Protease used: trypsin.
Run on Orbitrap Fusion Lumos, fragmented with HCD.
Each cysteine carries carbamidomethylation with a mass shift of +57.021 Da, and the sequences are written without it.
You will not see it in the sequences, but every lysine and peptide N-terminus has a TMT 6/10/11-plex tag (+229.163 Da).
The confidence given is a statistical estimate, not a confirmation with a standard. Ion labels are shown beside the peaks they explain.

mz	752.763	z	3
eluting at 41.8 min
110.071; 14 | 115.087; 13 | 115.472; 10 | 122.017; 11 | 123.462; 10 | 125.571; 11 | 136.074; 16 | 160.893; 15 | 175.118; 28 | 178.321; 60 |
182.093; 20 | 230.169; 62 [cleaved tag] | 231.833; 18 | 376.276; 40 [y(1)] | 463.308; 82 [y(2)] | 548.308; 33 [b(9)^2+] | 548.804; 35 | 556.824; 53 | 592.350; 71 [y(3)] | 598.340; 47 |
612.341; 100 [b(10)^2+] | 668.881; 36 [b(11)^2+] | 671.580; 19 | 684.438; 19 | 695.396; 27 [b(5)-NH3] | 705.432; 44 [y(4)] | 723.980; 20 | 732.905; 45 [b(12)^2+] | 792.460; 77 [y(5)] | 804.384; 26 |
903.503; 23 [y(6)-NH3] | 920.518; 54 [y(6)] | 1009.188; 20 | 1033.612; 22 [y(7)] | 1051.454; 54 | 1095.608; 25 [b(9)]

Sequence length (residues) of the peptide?
17 residues long.

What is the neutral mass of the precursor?
Mass (neutral) 2255.267 Da, computed as (m/z − 1.00728) × 3.

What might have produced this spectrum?
RPSAAPASQQLQSLESK
Est. probability: 0.99

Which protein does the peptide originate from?
Adhesion G-protein coupled receptor G1 (ADGRG1, Q9Y653), residues 199 to 215.

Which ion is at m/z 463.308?
The ion y(2) gives the peak at m/z 463.308; it corresponds to the last 2 residues (SK), charge 1+.

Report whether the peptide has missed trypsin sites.
No.

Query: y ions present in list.
y1, y2, y3, y4, y5, y6 and y7.